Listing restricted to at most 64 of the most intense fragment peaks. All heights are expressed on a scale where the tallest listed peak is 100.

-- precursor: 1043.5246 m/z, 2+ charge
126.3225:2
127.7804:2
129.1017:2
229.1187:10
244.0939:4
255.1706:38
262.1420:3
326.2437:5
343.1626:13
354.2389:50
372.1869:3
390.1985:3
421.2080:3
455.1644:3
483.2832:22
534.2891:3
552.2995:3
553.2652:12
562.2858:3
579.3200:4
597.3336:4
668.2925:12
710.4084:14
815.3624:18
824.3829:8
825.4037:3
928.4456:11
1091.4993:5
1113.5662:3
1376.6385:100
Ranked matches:
#1 (fo)-ILVENLPSTYLFDYQDK [high]
Mods: formylation on the N-terminus
Chemical formula: C97H144N20O31
Calculated monoisotopic mass: 2085.0306 Da
Precursor mass error: +1.9 ppm
Cleavages seen: 12 of 16
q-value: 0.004
Protein: Uncharacterized protein LOC113493678 isoform X1 (LOC113493678, A0A7E5VGM4)
Position in protein: 94-110
Protein's organism: Trichoplusia ni
Neutral mass: 2085.035 Da
Annotation:
126.3225:2 (?)
127.7804:2 (?)
129.1017:2 (y1-H2O+)
229.1187:10 (int VE)
244.0939:4 (int EN)
255.1706:38 (b2+)
262.1420:3 (y2+)
326.2437:5 (a3+)
343.1626:13 (int VEN)
354.2389:50 (b3+)
372.1869:3 (y3-H2O+)
390.1985:3 (y3+)
421.2080:3 (?)
455.1644:3 (?)
483.2832:22 (b4+)
534.2891:3 (?)
552.2995:3 (?)
553.2652:12 (y4+)
562.2858:3 (int PSTYL)
579.3200:4 (b5-H2O+)
597.3336:4 (b5+)
668.2925:12 (y5+)
710.4084:14 (b6+)
815.3624:18 (y6+)
824.3829:8 (?)
825.4037:3 (?)
928.4456:11 (y7+)
1091.4993:5 (y8+)
1113.5662:3 (?)
1376.6385:100 (y11+)

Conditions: The study covers Spodoptera frugiperda and Trichoplusia ni. Sample conditions: strain: High Five; material: cells; extract: tryptic peptides, high pH reversed-phase prefractionated; method: MaxQuant Andromeda peak list, HCD FTMS. For digestion, trypsin was used. Processing: isotope clusters collapsed and converted to charge 1; other peaks left as measured.